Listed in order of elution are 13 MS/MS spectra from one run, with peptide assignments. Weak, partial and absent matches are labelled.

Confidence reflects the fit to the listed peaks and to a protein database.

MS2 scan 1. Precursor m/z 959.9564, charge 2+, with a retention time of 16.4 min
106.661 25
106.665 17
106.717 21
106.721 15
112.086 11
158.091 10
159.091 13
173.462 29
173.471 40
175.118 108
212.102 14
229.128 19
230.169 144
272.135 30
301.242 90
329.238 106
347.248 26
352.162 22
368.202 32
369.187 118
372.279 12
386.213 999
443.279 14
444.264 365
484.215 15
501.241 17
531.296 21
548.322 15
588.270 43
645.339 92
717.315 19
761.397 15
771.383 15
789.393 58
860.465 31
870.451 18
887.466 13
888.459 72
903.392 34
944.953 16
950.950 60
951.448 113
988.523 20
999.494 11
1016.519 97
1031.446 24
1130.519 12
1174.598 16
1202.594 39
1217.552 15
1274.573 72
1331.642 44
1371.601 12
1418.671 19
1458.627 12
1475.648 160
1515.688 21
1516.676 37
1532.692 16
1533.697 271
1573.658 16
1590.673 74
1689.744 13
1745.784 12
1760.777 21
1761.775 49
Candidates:
  [TMT6plex]-VN[Deamidated]SNGSVQWESDPNR, 99%
Elemental formula: C77[13C]4H124N23[15N]O30; Matched intensity: 90%; Precursor neutral mass: 1917.898 Da
Peak assignments:
y_1 175.118
y_3 386.213
y_4 501.241
y_5 588.270
y_6 717.315
y_7 903.392
y_8 1031.446
y_9 1130.519
y_10 1217.552
y_11 1274.573
y_13 1475.648
y_14 1590.673
b_1 329.238
b_2 444.264
b_3 531.296
b_4 645.339
b_6 789.393
b_7 888.459
b_8 1016.519
b_9 1202.594
b_10 1331.642
b_11 1418.671
b_12 1533.697
y_1-NH3 158.091
y_2-NH3 272.135
y_3-H2O 368.202
y_3-NH3 369.187
y_4-NH3 484.215
y_13-NH3 1458.627
y_14-NH3 1573.658
b_6-H2O 771.383
b_7-H2O 870.451
b_8-NH3 999.494
b_12-H2O 1515.688
b_12-NH3 1516.676
a_1 301.242
a_6 761.397
a_7 860.465
a_8 988.523
a_9 1174.598
precursor-H2O 2+ 950.950
precursor-NH3 2+ 951.448
int(PN) 212.102
imm(R-NH3) 112.086
imm(W) 159.091
cleaved tag 230.169

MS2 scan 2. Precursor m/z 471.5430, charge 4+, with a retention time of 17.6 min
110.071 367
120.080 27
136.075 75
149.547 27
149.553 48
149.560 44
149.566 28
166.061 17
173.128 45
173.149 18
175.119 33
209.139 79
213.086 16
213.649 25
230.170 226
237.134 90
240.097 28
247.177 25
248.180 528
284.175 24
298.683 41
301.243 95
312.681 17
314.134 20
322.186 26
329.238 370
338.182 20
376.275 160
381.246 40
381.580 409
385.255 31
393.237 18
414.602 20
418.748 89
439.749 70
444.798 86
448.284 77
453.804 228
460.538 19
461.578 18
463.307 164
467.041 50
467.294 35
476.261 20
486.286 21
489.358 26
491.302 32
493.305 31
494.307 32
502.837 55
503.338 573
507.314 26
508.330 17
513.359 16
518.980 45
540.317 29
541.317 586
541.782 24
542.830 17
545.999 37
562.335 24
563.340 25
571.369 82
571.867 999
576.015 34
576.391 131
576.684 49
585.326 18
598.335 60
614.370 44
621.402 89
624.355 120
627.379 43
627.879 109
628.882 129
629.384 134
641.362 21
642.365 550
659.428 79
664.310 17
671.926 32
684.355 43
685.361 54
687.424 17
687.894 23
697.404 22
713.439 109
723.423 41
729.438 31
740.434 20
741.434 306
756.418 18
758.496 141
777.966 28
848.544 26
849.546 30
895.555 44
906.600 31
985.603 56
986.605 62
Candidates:
  [TMT6plex]-VPDVPK[TMT6plex]E[Carbamidomethyl]NLK[TMT6plex], 30%
Precursor neutral mass: 1882.143 Da
Peak assignments:
y_1 376.275
y_2 489.358
y_7 2+ 671.926
y_7 3+ 448.284
y_8 2+ 729.438
y_9 2+ 777.966
y_9 3+ 518.980
b_1 329.238
b_3 541.317
a_1 301.243
precursor-H2O 4+ 467.041
cleaved tag 230.170
precursor-H2O 4+ M+1 467.294

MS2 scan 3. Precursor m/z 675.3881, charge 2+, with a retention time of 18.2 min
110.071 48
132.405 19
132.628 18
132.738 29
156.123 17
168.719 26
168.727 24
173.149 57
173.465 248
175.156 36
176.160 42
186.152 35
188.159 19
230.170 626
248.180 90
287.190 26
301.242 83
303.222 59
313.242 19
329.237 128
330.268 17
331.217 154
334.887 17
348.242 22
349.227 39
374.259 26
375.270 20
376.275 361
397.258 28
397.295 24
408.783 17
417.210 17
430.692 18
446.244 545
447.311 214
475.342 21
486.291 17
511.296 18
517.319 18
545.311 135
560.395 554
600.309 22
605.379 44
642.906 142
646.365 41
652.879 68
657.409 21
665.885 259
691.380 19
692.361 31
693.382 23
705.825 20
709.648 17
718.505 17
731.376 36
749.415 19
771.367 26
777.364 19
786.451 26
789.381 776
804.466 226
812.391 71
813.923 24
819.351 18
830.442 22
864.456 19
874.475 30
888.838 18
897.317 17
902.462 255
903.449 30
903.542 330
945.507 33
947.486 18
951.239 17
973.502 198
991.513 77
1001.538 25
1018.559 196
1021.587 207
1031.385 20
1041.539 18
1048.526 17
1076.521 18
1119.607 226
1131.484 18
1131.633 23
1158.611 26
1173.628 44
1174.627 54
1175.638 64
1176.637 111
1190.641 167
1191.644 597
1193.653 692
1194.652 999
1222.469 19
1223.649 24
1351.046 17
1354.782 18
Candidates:
  [TMT6plex]-TDVEDLAK[TMT6plex] as its M+1 isotope, 99%
Elemental formula: C53[13C]8H103N11[15N]2O20; Matched intensity: 45%; Precursor neutral mass: 1348.762 Da (M+1 peak)
Peak assignments:
y_1 376.275
y_2 447.311
y_3 560.395
y_5 804.466
y_7 1018.559
b_1 331.217
b_2 446.244
b_3 545.311
b_5 789.381
b_6 902.462
b_7 973.502
y_4-H2O 657.409
y_5-H2O 786.451
y_7-NH3 1001.538
b_5-H2O 771.367
a_1 303.222
a_3 517.319
a_6 874.475
a_7 945.507
precursor-H2O 2+ 665.885
cleaved tag 230.170

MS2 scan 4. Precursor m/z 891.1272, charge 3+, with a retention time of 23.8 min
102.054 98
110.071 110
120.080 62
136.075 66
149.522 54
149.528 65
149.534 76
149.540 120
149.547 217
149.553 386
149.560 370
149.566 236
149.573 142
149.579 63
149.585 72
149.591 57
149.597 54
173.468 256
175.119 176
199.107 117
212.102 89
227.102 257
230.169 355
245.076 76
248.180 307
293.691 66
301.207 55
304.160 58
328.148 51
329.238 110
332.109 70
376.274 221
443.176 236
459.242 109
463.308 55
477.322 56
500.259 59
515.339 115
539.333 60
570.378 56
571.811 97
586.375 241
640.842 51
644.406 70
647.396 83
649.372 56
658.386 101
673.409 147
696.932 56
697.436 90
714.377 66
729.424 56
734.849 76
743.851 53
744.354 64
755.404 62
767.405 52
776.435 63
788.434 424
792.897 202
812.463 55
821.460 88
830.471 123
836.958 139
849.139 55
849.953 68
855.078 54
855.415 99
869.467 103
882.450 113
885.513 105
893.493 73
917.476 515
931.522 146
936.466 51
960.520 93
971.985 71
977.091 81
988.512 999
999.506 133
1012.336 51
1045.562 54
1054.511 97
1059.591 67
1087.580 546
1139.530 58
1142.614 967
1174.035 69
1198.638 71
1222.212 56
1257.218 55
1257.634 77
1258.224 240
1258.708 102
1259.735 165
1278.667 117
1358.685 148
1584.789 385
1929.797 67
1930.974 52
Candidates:
  [TMT6plex]-VSVASDEAVPETDPNTTAGLLAER, 99%
Elemental formula: C110[13C]4H188N29[15N]O43; Matched intensity: 52%; Precursor neutral mass: 2670.360 Da; Termini: one end was not made by the enzyme
Peak assignments:
y_1 175.119
y_2 304.160
y_6 658.386
y_7 729.424
y_8 830.471
y_9 931.522
y_10 1045.562
y_11 1142.614
y_11 2+ 571.811
y_12 1257.634
y_13 1358.685
y_15 1584.789
y_15 2+ 792.897
b_1 329.238
b_3 515.339
b_4 586.375
b_5 673.409
b_6 788.434
b_7 917.476
b_8 988.512
b_9 1087.580
y_8-H2O 812.463
a_8 960.520
a_9 1059.591
int(PE-CO) 199.107
int(PN) 212.102
int(PE) 227.102
int(DE) 245.076
int(PET) 328.148
int(SDE) 332.109
int(PETD) 443.176
imm(E) 102.054
cleaved tag 230.169

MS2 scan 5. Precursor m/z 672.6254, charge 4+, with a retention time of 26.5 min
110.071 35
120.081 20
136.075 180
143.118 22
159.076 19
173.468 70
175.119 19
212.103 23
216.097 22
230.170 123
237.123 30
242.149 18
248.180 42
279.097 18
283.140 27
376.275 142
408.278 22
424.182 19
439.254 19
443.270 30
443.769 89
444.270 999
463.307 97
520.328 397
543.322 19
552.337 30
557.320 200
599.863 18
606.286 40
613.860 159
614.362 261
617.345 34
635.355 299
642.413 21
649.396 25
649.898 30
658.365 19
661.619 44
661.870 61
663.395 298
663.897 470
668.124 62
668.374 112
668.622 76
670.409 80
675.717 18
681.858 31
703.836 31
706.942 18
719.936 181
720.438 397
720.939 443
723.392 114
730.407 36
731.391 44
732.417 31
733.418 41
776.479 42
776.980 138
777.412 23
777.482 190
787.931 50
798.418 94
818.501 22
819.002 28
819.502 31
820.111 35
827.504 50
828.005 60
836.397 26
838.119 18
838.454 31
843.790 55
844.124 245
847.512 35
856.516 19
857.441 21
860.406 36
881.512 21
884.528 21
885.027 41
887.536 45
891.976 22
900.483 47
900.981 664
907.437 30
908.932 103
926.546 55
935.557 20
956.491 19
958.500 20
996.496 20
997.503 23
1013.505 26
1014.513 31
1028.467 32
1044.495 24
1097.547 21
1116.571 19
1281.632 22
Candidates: no reliable match
Precursor neutral mass: 2686.472 Da

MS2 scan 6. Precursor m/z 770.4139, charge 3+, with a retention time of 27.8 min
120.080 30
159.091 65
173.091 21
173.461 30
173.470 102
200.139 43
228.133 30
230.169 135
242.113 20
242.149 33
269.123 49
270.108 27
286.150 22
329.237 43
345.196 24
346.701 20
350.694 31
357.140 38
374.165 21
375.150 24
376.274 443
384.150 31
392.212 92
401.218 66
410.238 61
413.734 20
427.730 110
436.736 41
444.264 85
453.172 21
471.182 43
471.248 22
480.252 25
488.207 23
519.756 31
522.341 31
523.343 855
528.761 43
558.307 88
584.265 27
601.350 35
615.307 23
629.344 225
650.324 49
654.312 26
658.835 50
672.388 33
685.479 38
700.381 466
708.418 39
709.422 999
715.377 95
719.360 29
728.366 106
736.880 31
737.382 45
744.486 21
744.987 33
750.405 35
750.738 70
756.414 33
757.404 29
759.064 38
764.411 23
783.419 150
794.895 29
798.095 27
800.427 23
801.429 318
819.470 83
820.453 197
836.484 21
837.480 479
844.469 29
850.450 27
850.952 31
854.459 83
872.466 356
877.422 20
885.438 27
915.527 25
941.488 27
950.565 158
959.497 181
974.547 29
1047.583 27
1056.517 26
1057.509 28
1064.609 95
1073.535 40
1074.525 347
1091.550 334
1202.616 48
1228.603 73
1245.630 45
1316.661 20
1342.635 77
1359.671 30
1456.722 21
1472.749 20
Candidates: no peptide assigned
Precursor neutral mass: 2308.220 Da

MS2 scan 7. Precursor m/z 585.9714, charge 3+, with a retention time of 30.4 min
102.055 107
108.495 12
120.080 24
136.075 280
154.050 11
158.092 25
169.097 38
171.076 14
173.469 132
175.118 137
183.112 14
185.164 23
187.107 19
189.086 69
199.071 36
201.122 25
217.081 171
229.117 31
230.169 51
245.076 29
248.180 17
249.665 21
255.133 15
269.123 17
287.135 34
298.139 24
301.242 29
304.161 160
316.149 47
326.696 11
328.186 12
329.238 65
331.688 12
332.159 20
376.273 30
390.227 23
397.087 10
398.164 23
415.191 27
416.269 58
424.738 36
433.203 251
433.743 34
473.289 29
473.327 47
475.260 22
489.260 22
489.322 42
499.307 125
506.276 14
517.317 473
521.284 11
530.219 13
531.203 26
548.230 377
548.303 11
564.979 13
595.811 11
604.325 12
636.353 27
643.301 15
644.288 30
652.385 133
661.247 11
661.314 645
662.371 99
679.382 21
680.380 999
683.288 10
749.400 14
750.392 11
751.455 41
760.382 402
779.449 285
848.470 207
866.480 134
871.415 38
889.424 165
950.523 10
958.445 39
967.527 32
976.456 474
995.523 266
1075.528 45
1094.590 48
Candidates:
  [TMT6plex]-VSTYVSEVLDEER as its M+1 isotope, 99%
Elemental formula: C73[13C]4H124N17[15N]O28; Matched intensity: 90%; Precursor neutral mass: 1754.892 Da (M+1 peak)
Peak assignments:
y_1 175.118
y_2 304.161
y_3 433.203
y_4 548.230
y_5 661.314
y_6 760.382
y_7 889.424
y_8 976.456
y_9 1075.528
b_1 329.238
b_2 416.269
b_3 517.317
b_4 680.380
b_5 779.449
b_6 866.480
b_7 995.523
b_8 1094.590
y_1-NH3 158.092
y_2-NH3 287.135
y_3-H2O 415.191
y_4-H2O 530.219
y_4-NH3 531.203
y_5-H2O 643.301
y_5-NH3 644.288
y_7-H2O 871.415
y_8-H2O 958.445
b_3-H2O 499.307
b_4-H2O 662.371
b_6-H2O 848.470
a_1 301.242
a_3 489.322
a_4 652.385
a_5 751.455
a_7 967.527
int(VS-H2O) 169.097
int(ST-H2O) 171.076
int(VS) 187.107
int(ST) 189.086
int(SE-H2O) 199.071
int(EV-CO) 201.122
int(SE) 217.081
int(EV) 229.117
int(DE) 245.076
int(VSE-H2O) 298.139
int(VSE) 316.149
int(VLD) 328.186
imm(E) 102.055
imm(Y) 136.075
cleaved tag 230.169

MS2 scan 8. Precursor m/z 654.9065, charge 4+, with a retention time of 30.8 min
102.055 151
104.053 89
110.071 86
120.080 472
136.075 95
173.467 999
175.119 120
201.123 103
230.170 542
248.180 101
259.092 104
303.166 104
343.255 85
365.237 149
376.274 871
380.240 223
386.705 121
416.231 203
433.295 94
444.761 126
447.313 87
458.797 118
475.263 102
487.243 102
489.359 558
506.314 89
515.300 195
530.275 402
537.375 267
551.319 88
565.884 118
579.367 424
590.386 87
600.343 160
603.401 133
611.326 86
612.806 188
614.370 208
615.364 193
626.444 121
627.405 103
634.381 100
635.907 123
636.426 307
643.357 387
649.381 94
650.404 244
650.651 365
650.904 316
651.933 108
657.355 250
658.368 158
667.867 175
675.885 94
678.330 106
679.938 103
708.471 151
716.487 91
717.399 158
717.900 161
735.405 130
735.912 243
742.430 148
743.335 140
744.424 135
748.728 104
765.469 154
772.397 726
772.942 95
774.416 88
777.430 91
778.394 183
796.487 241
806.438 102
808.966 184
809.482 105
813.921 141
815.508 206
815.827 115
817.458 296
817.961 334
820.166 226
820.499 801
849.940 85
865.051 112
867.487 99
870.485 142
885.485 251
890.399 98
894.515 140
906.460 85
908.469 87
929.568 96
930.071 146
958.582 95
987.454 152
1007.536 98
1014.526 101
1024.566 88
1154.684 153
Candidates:
  [TMT6plex]-K[TMT6plex]D[Carbamidomethyl]EVNTLLDK[TMT6plex]LNLK[TMT6plex], 75%
Precursor neutral mass: 2615.597 Da
Peak assignments:
y_1 376.274
y_2 489.359
y_3 603.401
y_4 716.487
y_5 2+ 537.375
y_10 2+ 815.508
y_11 2+ 865.051
y_12 2+ 929.568
b_2 2+ 380.240
b_3 2+ 444.761
b_5 2+ 551.319
b_10 3+ 634.381
b_7-H2O 2+ 649.381
precursor-H2O 4+ 650.404
precursor-NH3 4+ 650.651
imm(E) 102.055
cleaved tag 230.170
precursor-NH3 4+ M+1 650.904
y_12 2+ M+1 930.071

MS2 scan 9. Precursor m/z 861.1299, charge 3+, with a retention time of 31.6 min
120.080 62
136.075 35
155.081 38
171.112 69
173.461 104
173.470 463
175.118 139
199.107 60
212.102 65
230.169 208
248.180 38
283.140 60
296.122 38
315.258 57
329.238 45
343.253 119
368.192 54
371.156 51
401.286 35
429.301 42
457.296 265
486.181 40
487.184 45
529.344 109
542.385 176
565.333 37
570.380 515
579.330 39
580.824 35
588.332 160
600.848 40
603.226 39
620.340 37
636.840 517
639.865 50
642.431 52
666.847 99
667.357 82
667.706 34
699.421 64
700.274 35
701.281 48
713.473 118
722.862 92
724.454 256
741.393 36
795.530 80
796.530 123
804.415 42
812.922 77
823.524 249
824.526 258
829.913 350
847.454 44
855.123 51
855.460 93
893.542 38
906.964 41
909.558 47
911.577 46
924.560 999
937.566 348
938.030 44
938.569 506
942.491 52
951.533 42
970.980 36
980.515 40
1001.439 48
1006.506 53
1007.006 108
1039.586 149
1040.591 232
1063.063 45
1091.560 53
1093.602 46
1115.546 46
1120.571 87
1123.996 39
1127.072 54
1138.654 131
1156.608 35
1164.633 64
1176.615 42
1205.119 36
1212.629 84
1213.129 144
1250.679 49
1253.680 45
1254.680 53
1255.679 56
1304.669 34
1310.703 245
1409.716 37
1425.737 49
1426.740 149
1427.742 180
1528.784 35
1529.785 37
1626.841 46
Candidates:
  [TMT6plex]-INLPGVNPTNGDVDPNAIQILR with a sodium ion in place of a proton (+21.982 Da); the site is not settled, 90%
Precursor neutral mass: 2580.368 Da
Peak assignments:
y_1 175.118
y_3 401.286
y_4 529.344
y_5 642.431
y_8 924.560
y_9 1039.586
y_10 1138.654
y_12 2+ 666.847
y_19 2+ 1006.506
b_1 343.253
b_2 457.296
b_3 570.380
b_5 724.454
b_6 823.524
b_7 937.566
b_12-H2O 1425.737
a_1 315.258
a_2 429.301
a_3 542.385
a_6 795.530
precursor-H2O 3+ 855.123
precursor-NH3 3+ 855.460
int(PG) 155.081
int(PT-CO) 171.112
int(PT) 199.107
int(NP) 212.102
int(PNA) 283.140
int(PGVN) 368.192
cleaved tag 230.169
b_6 M+1 824.526
y_19 2+ M+1 1007.006

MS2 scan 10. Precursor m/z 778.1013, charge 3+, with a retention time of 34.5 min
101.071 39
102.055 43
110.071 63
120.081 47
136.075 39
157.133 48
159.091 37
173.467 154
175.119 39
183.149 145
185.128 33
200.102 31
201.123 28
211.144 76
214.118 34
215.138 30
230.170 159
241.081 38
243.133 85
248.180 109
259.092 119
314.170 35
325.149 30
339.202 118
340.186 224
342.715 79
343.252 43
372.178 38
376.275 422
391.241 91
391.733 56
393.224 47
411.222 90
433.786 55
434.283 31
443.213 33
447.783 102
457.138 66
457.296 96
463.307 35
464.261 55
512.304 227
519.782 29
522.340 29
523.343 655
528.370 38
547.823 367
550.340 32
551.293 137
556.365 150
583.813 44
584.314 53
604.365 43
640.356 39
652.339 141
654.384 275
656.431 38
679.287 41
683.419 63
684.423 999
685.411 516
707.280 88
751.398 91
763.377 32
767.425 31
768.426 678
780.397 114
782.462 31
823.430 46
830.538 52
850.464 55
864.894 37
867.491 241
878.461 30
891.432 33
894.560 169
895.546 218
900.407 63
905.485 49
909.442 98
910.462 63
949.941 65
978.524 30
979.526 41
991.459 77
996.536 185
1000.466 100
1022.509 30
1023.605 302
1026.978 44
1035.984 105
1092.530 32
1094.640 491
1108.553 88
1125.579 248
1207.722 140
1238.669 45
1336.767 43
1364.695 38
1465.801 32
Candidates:
  [TMT6plex]-LNVQPIQ[Deamidated]AIEEVNMFK[TMT6plex], 95%
Elemental formula: C100[13C]8H176N22[15N]2O30S; Matched intensity: 61%; Precursor neutral mass: 2331.282 Da
Peak assignments:
y_1 376.275
y_2 523.343
y_3 654.384
y_4 768.426
y_5 867.491
y_6 996.536
y_7 1125.579
y_8 1238.669
b_1 343.252
b_2 457.296
b_3 556.365
b_4 684.423
b_6 894.560
b_7 1023.605
b_8 1094.640
b_9 1207.722
b_10 1336.767
b_11 1465.801
y_4-NH3 751.398
y_5-NH3 850.464
y_6-H2O 978.524
y_7-NH3 1108.553
a_3 528.370
a_4 656.431
int(AI-CO) 157.133
int(PI-CO) 183.149
int(AI) 185.128
int(PI) 211.144
int(NV) 214.118
int(IQ[Deamidated]-CO) 215.138
int(EE-H2O) 241.081
int(IQ[Deamidated]) 243.133
int(EE) 259.092
int(IQ[Deamidated]A) 314.170
int(QPI) 339.202
int(PIQ[Deamidated]) 340.186
int(IEE) 372.178
int(PIQ[Deamidated]A) 411.222
int(Q[Deamidated]AIE) 443.213
imm(Q) 101.071
imm(E) 102.055
imm(F) 120.081
cleaved tag 230.170

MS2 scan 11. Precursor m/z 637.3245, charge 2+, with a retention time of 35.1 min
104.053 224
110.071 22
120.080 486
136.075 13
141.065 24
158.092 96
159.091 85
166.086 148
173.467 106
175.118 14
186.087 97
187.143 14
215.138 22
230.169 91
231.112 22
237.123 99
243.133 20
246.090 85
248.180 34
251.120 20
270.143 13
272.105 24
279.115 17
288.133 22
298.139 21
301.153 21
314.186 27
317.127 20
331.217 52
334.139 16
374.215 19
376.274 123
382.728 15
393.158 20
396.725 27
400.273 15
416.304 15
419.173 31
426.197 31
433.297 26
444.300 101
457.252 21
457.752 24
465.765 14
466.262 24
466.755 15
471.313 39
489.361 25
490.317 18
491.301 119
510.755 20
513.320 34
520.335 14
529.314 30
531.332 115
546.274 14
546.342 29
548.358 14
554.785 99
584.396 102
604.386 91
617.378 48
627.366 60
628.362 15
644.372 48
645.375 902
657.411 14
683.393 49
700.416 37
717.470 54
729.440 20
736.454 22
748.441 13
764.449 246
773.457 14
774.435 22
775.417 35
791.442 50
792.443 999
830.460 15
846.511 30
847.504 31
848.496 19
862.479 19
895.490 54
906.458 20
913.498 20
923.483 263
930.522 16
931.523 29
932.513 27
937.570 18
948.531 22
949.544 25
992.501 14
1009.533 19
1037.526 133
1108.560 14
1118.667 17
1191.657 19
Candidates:
  [TMT6plex]-TLSNFMNAF, 99%
Elemental formula: C55[13C]4H89N12[15N]O16S; Matched intensity: 68%; Precursor neutral mass: 1272.634 Da; Termini: one end was not made by the enzyme
Peak assignments:
y_1 166.086
y_2 237.123
b_1 331.217
b_2 444.300
b_3 531.332
b_4 645.375
b_5 792.443
b_6 923.483
b_7 1037.526
b_8 1108.560
y_3-NH3 334.139
b_3-H2O 513.320
b_4-H2O 627.366
b_5-H2O 774.435
b_5-NH3 775.417
b_6-NH3 906.458
a_2 416.304
a_4 617.378
a_5 764.449
a_6 895.490
a_7 1009.533
int(NA-CO) 158.092
int(NA) 186.087
int(MN) 246.090
int(FM-CO) 251.120
int(FM) 279.115
int(MNA) 317.127
int(NFM) 393.158
imm(M) 104.053
imm(F) 120.080
cleaved tag 230.169

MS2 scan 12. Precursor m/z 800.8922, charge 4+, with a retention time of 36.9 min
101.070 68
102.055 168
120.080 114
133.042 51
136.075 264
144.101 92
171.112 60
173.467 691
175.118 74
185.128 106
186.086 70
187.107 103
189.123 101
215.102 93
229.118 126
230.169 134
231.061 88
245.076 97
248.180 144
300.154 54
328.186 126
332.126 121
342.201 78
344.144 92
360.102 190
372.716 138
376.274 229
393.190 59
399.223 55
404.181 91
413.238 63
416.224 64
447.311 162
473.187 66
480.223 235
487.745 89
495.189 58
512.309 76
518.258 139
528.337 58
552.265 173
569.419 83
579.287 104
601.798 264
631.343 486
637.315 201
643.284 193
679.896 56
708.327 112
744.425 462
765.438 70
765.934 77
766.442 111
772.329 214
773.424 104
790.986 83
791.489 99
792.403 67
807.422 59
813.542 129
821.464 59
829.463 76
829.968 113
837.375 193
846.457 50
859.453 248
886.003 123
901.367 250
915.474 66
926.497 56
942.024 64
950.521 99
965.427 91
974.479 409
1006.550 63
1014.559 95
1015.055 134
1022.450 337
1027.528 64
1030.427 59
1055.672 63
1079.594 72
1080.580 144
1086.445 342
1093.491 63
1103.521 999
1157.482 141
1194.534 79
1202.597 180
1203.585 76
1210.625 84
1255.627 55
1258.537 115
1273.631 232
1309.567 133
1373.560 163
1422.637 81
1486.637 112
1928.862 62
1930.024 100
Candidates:
  [TMT6plex]-QC[Carbamidomethyl]IIDDEVALLDVLDTAGQEEYSAM[Oxidation]R as its M+1 isotope, 98%
Elemental formula: C132[13C]4H220N33[15N]O50S2; Matched intensity: 55%; Precursor neutral mass: 3199.540 Da (M+1 peak)
Peak assignments:
y_1 175.118
y_3 393.190
y_4 480.223
y_5 643.284
y_6 772.329
y_7 901.367
y_9 1086.445
y_10 1157.482
y_11 1258.537
y_12 1373.560
y_13 1486.637
b_2 518.258
b_3 631.343
b_4 744.425
b_5 859.453
b_6 974.479
b_7 1103.521
b_8 1202.597
b_9 1273.631
y_4-CH4SO 416.224
y_5-CH4SO 579.287
y_6-CH4SO 708.327
y_7-CH4SO 837.375
y_8-CH4SO 965.427
y_9-CH4SO 1022.450
y_10-CH4SO 1093.491
y_11-CH4SO 1194.534
y_12-CH4SO 1309.567
y_13-CH4SO 1422.637
b_9-H2O 1255.627
int(EVA) 300.154
int(LDV) 328.186
int(IID) 342.201
int(IDD) 344.144
int(DDE) 360.102
int(EVAL) 413.238
int(IDDE) 473.187
imm(Q) 101.070
imm(E) 102.055
imm(C(cam)) 133.042
imm(Y) 136.075
cleaved tag 230.169

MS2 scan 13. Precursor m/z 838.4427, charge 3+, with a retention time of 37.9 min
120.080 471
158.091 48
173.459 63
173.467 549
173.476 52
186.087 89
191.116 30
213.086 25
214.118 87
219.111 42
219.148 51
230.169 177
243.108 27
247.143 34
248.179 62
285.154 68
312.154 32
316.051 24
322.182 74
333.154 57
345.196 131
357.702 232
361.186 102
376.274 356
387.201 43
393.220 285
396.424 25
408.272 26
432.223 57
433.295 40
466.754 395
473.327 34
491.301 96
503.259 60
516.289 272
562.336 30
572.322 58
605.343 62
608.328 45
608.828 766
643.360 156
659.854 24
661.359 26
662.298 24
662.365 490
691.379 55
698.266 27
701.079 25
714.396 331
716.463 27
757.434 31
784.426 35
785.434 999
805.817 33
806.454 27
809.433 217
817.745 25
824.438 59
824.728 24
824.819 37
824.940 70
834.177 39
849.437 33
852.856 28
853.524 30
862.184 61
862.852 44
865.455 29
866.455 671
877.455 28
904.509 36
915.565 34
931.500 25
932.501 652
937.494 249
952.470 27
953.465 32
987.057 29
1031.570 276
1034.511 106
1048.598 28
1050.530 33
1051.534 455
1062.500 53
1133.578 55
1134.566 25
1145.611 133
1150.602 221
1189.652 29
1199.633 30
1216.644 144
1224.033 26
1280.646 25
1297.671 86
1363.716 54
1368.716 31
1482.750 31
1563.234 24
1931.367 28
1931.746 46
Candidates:
  [TMT6plex]-N[Deamidated]NLAAAFVNAFVNAGFGNDK[TMT6plex], 95%
Elemental formula: C108[13C]8H175N27[15N]2O33; Matched intensity: 63%; Precursor neutral mass: 2512.306 Da
Peak assignments:
y_1 376.274
y_2 491.301
y_3 605.343
y_4 662.365
y_5 809.433
y_6 866.455
y_7 937.494
y_8 1051.534
y_9 1150.602
y_10 1297.671
y_11 1368.716
y_12 1482.750
b_1 345.196
b_3 572.322
b_4 643.360
b_5 714.396
b_6 785.434
b_7 932.501
b_8 1031.570
b_9 1145.611
b_10 1216.644
b_11 1363.716
y_8-NH3 1034.511
y_9-NH3 1133.578
y_10-NH3 1280.646
b_10-NH3 1199.633
a_6 757.434
a_7 904.509
int(NA-CO) 158.091
int(NA) 186.087
int(AF-CO) 191.116
int(VN) 214.118
int(AF) 219.111
int(FV-CO) 219.148
int(NAG) 243.108
int(FV) 247.143
int(VNA) 285.154
int(NAF) 333.154
int(FVN) 361.186
int(AFVN) 432.223
imm(F) 120.080
cleaved tag 230.169

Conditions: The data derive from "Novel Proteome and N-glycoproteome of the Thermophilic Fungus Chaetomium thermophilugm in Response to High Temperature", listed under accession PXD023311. Taxonomy: Thermochaetoides thermophila. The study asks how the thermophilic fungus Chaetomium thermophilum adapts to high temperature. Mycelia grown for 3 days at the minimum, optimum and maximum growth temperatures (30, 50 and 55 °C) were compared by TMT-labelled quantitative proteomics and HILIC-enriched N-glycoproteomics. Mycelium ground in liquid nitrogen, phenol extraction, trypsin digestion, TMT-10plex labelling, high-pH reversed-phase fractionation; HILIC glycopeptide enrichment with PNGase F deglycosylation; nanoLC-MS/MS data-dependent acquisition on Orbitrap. Sample conditions: strain: CGMCC 3.17990; material: mycelium; medium: CCM medium; time: 3 days growth; temperature: 30, 50 and 55 °C mixed in one TMT set; fraction: 4. Protein digestion was performed with trypsin. The instrument in this experiment was Q Exactive Plus; ions were fragmented by HCD.